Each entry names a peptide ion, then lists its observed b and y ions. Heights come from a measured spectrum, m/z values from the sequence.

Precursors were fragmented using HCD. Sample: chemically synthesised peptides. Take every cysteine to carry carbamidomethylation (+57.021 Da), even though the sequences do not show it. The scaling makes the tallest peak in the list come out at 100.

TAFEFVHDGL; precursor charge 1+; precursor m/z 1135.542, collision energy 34
173.092; 10 (b2)
304.150; 2 (y3)
320.160; 25 (b3)
441.209; 100 (y4)
449.203; 39 (b4)
540.278; 12 (y5)
596.271; 19 (b5)
687.346; 7 (y6)
695.340; 6 (b6)
832.399; 5 (b7)
947.426; 7 (b8)
963.457; 4 (y8)

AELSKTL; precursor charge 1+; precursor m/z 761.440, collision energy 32
201.087; 100 (b2)
233.150; 14 (y2)
314.171; 59 (b3)
361.245; 55 (y3)
401.203; 51 (b4)
448.277; 36 (y4)
529.298; 31 (b5)
561.361; 22 (y5)
630.346; 74 (b6)

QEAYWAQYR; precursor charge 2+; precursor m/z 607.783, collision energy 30
175.119; 11 (y1)
258.108; 19 (b2)
329.146; 15 (b3)
338.182; 12 (y2)
362.182; 2 (y5(2+))
443.714; 3 (y6(2+))
466.241; 19 (y3)
492.209; 3 (b4)
537.278; 85 (y4)
723.357; 100 (y5)
886.421; 44 (y6)
957.458; 68 (y7)
1086.500; 9 (y8)